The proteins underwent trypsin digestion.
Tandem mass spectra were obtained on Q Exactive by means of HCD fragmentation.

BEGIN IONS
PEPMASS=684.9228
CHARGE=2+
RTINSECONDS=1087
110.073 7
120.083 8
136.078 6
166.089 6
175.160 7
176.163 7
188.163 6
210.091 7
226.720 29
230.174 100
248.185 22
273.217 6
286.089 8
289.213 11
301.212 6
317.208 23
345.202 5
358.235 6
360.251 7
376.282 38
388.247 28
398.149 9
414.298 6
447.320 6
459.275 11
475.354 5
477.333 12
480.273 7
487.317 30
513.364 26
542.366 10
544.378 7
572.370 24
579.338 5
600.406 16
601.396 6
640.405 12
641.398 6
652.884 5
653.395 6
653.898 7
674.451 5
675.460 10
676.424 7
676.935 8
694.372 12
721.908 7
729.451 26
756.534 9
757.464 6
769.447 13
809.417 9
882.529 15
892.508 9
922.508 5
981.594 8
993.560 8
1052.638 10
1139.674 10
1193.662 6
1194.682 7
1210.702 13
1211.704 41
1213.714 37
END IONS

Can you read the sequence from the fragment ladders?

The precursor is at m/z 684.9228, its charge is 2+, and its neutral mass is 1367.831 Da.

Reading the y ions from the C-terminus, with water plus a proton (19.018) as the start:
y1 376.282: +357.264 = K(+229.16)
y2 477.333: +101.051 = T
y3 640.405: +163.072 = Y
y4 769.447: +129.042 = E
y5 882.529: +113.082 = L/I
y6 981.594: +99.065 = V
y7 1052.638: +71.044 = A
From: last y ion; to: whole peptide (MH+); difference: 316.20 = S with the terminal +229.16

b ladder (N-terminus first), start = proton (1.007):
b1 317.208: +316.201 = S with the terminal +229.16
b2 388.247: +71.039 = A
b3 487.317: +99.070 = V
b4 600.406: +113.089 = L/I
b5 729.451: +129.045 = E
b6 892.508: +163.057 = Y
b7 993.560: +101.052 = T
Last b ion to MH+ minus water: 357.27 = K(+229.16)

This spectrum was matched to [TMT6plex]-SAVIEYTK[TMT6plex], which has a computed mass of 1367.807 Da. The mass differences alone cannot distinguish L from I.

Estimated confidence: 99%
Peak identities: 376.282: y_1 | 477.333: y_2 | 640.405: y_3 | 769.447: y_4 | 882.529: y_5 | 981.594: y_6 | 1052.638: y_7 | 317.208: b_1 | 388.247: b_2 | 487.317: b_3 | 600.406: b_4 | 729.451: b_5 | 892.508: b_6 | 993.560: b_7 | 289.213: a_1 | 360.251: a_2 | 136.078: immonium Y | 230.174: cleaved tag | 641.398: y_3 13C